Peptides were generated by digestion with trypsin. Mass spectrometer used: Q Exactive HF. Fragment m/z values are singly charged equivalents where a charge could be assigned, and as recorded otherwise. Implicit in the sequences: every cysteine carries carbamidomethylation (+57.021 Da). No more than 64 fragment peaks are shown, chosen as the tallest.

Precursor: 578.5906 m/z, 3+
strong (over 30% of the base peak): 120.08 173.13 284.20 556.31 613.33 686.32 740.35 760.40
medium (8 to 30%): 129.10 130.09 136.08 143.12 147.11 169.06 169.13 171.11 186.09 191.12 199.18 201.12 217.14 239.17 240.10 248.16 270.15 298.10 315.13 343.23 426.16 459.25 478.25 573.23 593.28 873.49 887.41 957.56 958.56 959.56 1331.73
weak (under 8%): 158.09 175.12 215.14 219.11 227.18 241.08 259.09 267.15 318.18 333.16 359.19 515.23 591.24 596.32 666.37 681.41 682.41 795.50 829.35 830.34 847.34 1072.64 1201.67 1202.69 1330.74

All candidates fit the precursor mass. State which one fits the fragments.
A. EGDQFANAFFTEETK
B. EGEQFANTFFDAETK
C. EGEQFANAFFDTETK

EGEQFANAFFDTETK, choice C. A count of matched b and y ions gives 2 for A, 3 for B and 7 for C.

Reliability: very strong, 99%
Ion assignments:
120.08 → imm. F
740.35 → y6
887.41 → y7
593.28 → y5
478.25 → y4
248.16 → y2
426.16 → b4-H2O
129.10 → y1-H2O
147.11 → y1
573.23 → b5-H2O
315.13 → internal GEQ
130.09 → y1-NH3
298.10 → b3-H2O
169.06 → b2-H2O
591.24 → b5
830.34 → b8-NH3
359.19 → y3-H2O
829.35 → b8-H2O
333.16 → internal FAN